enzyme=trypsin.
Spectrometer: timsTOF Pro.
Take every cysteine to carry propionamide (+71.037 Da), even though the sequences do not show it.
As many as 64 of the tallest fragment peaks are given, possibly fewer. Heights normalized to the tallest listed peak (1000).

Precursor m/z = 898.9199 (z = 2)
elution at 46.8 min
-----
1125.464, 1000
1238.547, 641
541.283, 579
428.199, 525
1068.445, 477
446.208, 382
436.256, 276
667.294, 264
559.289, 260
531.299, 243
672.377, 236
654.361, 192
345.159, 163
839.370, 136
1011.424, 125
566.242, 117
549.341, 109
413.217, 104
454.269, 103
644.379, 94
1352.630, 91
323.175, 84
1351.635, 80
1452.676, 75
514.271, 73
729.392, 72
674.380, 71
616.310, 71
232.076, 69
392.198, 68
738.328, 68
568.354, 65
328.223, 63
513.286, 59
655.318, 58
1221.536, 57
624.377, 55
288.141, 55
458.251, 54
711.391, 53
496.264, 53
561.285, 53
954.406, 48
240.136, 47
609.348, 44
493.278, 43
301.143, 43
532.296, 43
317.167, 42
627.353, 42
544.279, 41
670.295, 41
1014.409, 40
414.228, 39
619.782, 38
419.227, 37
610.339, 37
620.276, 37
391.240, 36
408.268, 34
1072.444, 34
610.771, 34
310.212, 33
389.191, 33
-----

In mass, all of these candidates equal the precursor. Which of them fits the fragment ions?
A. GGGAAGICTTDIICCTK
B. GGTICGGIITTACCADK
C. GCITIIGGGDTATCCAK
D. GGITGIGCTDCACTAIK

C - GCITIIGGGDTATCCAK. Number of matched b and y ions: 0 for A, 1 for B, 19 for C and 0 for D.

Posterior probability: 0.99
Identified fragments: 232.076 (b2), 310.212 (int(ITI-18)), 317.167 (a3), 328.223 (int(ITI)), 345.159 (b3), 392.198 (y3), 428.199 (b4-18), 446.208 (b4), 531.299 (a5), 541.283 (b5-18), 559.289 (b5), 566.242 (y4), 610.771 (y12-18^2), 619.782 (y12^2), 644.379 (a6), 654.361 (b6-18), 667.294 (y5), 672.377 (b6), 711.391 (b7-18), 729.392 (b7), 738.328 (y6), 839.370 (y7), 954.406 (y8), 1011.424 (y9), 1068.445 (y10), 1125.464 (y11), 1221.536 (y12-17), 1238.547 (y12), 1351.635 (y13), 1352.630 (y13 iso1), 1452.676 (y14)